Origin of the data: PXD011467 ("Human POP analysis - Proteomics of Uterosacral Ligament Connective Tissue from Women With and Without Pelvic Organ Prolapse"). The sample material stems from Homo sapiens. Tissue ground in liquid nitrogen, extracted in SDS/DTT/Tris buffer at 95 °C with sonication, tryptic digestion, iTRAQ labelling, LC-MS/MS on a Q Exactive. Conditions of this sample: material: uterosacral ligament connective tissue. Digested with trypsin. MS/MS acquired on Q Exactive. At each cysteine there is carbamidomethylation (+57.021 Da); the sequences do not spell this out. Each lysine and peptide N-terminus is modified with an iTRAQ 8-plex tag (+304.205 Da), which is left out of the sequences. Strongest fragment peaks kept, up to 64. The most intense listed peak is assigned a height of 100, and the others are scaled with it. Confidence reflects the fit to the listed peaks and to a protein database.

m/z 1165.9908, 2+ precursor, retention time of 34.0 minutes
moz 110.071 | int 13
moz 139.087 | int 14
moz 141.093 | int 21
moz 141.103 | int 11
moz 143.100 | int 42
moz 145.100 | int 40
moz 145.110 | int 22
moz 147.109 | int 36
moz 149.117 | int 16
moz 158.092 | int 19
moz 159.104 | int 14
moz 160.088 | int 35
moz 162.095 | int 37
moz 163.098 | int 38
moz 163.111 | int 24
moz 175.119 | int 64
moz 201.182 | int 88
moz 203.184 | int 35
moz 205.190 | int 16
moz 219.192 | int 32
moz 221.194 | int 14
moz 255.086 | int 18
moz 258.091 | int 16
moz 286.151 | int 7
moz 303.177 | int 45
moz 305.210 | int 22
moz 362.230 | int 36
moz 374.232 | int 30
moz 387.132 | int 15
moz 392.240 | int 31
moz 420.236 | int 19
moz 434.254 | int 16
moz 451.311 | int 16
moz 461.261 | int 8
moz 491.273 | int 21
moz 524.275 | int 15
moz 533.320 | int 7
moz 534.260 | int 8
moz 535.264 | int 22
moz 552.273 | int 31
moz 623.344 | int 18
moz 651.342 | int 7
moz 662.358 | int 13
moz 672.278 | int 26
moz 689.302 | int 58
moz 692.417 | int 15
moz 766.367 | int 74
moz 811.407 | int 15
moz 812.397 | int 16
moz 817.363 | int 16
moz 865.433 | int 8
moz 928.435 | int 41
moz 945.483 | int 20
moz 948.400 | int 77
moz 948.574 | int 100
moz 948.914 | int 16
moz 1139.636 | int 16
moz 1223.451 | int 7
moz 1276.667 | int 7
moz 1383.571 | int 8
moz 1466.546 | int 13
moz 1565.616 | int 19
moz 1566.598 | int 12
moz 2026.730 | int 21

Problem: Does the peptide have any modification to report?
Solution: No, none to report.

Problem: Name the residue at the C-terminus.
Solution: That is arginine (R).

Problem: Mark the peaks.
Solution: 175.119 (y(1) +R), 303.177 (y(2) +Q), 689.302 (y(5) +PCE), 817.363 (y(7) +GA), 948.400 (y(8) +M), 1223.451 (y(10) +CD), 1466.546 (y(12) +NE), 1565.616 (y(13) +V), 392.240 (b(1) +S), 552.273 (b(2) +C), 651.342 (b(3) +V), 766.367 (b(4) +D), 865.433 (b(5) +V), 1383.571 (b(9)), 158.092 (y(1)-NH3), 286.151 (y(2)-NH3), 672.278 (y(5)-NH3), 534.260 (b(2)-H2O), 524.275 (a(2)), 623.344 (a(3)), 387.132 (int(PCE)), 305.210 (cleaved tag)

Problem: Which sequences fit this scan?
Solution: SCVDVNECDMGAPCEQR [confident, 99%]